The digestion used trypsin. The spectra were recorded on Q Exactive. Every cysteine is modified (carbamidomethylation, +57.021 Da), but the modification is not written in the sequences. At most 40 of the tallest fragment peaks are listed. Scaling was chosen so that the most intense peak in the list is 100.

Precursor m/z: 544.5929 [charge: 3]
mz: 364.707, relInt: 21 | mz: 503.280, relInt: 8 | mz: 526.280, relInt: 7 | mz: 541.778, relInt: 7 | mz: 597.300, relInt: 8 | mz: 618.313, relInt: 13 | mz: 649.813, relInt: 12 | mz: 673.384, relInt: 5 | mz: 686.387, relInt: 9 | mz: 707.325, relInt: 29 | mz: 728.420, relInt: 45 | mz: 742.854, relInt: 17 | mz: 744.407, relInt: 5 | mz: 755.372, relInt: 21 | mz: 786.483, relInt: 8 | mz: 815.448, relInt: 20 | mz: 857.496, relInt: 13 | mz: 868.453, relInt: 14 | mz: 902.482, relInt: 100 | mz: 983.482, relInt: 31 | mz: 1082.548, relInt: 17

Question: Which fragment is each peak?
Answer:
503.280 → y4+
541.778 → y9++
597.300 → y10-H2O++
618.313 → y5+
649.813 → y11++
707.325 → y12++
742.854 → y13++
755.372 → y6+
868.453 → y7+
983.482 → y8+
1082.548 → y9+

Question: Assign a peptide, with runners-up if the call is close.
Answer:
  FADSEVDLHDDLQK: 99%

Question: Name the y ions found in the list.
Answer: y4, y5, y6, y7, y8, y9, y11, y12 and y13.

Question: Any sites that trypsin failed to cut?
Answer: No missed cleavages.

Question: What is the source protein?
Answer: Uncharacterized protein At3g02710/F16B3_34 (At3g02710/F16B3_34, Q8GWL3), residues 82 to 95; number of other genes with the same peptide: 4.

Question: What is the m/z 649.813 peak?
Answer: The ion y11++ gives the peak at m/z 649.813; it corresponds to the last 11 residues (SEVDLHDDLQK), charge 2+.